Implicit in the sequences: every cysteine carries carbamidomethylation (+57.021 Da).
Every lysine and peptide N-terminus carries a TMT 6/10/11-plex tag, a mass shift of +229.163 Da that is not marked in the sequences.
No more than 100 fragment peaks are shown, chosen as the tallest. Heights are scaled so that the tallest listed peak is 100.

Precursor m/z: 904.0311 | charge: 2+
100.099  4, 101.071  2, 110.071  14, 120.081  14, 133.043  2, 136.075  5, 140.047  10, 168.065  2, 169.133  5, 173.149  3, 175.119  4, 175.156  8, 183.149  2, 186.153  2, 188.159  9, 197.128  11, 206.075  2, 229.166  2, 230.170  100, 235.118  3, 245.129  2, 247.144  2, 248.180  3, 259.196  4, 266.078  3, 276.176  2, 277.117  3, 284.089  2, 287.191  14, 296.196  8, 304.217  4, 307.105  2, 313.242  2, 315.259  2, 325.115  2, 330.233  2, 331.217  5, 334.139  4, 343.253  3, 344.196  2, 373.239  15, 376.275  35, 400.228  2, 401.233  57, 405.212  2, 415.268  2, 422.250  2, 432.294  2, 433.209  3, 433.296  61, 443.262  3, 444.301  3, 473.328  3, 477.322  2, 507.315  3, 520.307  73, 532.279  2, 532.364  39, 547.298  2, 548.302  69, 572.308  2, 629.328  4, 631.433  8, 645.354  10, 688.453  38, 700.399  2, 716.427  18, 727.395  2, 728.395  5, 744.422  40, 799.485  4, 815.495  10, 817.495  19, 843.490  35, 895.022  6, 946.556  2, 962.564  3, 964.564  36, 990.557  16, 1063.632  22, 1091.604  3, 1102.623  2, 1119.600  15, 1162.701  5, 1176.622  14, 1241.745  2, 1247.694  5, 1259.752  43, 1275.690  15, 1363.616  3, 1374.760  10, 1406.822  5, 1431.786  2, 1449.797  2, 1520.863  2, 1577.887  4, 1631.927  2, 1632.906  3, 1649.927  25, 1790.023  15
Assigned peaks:
376.275: y1+ +K
433.296: y2+ +G
532.364: y3+ +V
631.433: y4+ +V
688.453: y5+ +G
817.495: y6+ +E
964.564: y7+ +F
1063.632: y8+ +V
1162.701: y9+ +V
1259.752: y10+ +P
1406.822: y11+ +F
1520.863: y12+ +N
287.191: b1+ +G
401.233: b2+ +N
548.302: b3+ +F
645.354: b4+ +P
744.422: b5+ +V
843.490: b6+ +V
990.557: b7+ +F
1119.600: b8+ +E
1176.622: b9+ +G
1275.690: b10+ +V
1374.760: b11+ +V
1431.786: b12+ +G
799.485: y6-H2O+
946.556: y7-H2O+
1241.745: y10-H2O+
727.395: b5-NH3+
259.196: a1+
373.239: a2+
520.307: a3+
716.427: a5+
815.495: a6+
962.564: a7+
1091.604: a8+
1247.694: a10+
895.022: prec-H2O++
169.133: int PV-CO
197.128: int PV
245.129: int FP
247.144: int VF
277.117: int FE
296.196: int PVV
334.139: int FEG
344.196: int FPV
433.209: int VFEG
443.262: int FPVV
572.308: int PVVFE
629.328: int PVVFEG
120.081: immonium F
230.170: tag ion
Ranked matches: {"GNFPVVFEGVVGK": "99%"}
Modified residues: only the fixed ones
Intensity explained: 83%
Bond coverage: 12 of 12
Protein's organism: Nematostella vectensis
Observed mass: 1806.048 Da

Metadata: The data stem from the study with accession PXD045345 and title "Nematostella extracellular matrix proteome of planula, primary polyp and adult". The specimen is from Nematostella vectensis. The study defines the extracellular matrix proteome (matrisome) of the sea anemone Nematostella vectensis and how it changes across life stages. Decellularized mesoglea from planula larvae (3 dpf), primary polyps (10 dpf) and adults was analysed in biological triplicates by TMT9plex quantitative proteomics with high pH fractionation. Sample conditions: material: decellularized mesoglea (extracellular matrix). The protease here was trypsin. Mass spectrometer used: Q Exactive.